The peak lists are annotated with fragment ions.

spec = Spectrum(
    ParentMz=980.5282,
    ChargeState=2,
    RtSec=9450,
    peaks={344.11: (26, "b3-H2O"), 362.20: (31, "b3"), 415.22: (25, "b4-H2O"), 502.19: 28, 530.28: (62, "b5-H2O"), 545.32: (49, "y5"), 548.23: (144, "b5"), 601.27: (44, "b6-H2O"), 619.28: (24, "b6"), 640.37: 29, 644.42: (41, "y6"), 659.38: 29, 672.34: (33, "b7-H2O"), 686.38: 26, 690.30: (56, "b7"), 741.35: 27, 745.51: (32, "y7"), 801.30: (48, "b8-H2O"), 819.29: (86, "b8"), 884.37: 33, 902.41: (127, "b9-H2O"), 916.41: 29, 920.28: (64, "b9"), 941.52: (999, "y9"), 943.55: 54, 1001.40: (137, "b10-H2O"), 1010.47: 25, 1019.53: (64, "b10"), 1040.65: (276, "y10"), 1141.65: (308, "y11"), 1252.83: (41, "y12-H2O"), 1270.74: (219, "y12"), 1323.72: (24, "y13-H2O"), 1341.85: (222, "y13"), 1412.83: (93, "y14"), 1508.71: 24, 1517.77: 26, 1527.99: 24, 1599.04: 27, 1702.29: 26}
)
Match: PYTADAAETVPVTVVASLR, probability 0.99
Elemental formula: C87H142N22O29
Monoisotopic mass: 1959.0313 Da
Error: +5.4 ppm
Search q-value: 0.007
Order not fixed by the main ion series: P1-T3, A4-D5, P11-V12, V15-R19

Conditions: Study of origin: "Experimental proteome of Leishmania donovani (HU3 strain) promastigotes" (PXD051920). Taxonomy: Leishmania donovani. Conditions of this sample: strain: HU3; material: promastigote cells; time: mid-logarithmic growth phase; medium: RPMI with 10% fetal bovine serum and hemin. Proteins were cut into peptides with trypsin. The mass spectrometer was LTQ Orbitrap Velos. Expect fragment mass errors of up to 0.5 m/z.